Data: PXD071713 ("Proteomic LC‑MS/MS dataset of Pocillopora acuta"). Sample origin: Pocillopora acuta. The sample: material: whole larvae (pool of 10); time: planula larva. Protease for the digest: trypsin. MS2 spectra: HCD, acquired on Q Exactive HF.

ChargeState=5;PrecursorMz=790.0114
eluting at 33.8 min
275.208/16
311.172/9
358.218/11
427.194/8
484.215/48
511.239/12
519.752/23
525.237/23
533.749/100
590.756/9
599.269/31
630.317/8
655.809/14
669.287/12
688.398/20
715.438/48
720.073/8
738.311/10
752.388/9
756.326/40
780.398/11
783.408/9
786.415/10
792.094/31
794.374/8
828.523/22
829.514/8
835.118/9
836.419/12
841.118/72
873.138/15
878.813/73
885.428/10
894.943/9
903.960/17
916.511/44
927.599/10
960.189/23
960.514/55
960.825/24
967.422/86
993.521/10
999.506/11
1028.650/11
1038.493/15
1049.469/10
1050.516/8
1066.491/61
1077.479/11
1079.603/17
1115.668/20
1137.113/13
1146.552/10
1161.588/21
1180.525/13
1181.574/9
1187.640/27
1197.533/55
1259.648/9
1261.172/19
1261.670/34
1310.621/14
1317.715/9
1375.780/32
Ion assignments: 275.208 -> y2; 715.438 -> y6; 358.218 -> y6 2+; 828.523 -> y7; 927.599 -> y8; 1028.650 -> y9; 1115.668 -> y10; 1375.780 -> y12; 688.398 -> y12 2+; 1079.603 -> y20 2+; 720.073 -> y20 3+; 1137.113 -> y21 2+; 1187.640 -> y22 2+; 792.094 -> y22 3+; 1261.172 -> y23 2+; 841.118 -> y23 3+; 1317.715 -> y24 2+; 878.813 -> y24 3+; 916.511 -> y25 3+; 960.189 -> y26 3+; 669.287 -> b6; 756.326 -> b7; 427.194 -> b8 2+; 967.422 -> b9; 484.215 -> b9 2+; 1066.491 -> b10; 533.749 -> b10 2+; 1197.533 -> b11; 599.269 -> b11 2+; 1310.621 -> b12; 655.809 -> b12 2+; 836.419 -> b15 2+; 738.311 -> b7-H2O; 1049.469 -> b10-NH3; 525.237 -> b10-NH3 2+; 1180.525 -> b11-NH3; 590.756 -> b11-NH3 2+; 885.428 -> b16-NH3 2+; 1038.493 -> a10; 311.172 -> internal-PNV; 1261.670 -> y23 2+ M+1
Interpretation: NGDRPESPNVMIIFTDGGTHKSSKPYSTVLPTLEKK picked at isotope +2
ID confidence: very strong
Next best: n/a
PTMs: none
Calculated mass: 3943.0150 Da
Bonds covered: 18 of 35
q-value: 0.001
Observed mass: 3945.021 Da (M+2 peak)
Order taken from the database: N1-E6, G17-K24, P25-Y26, P31-E34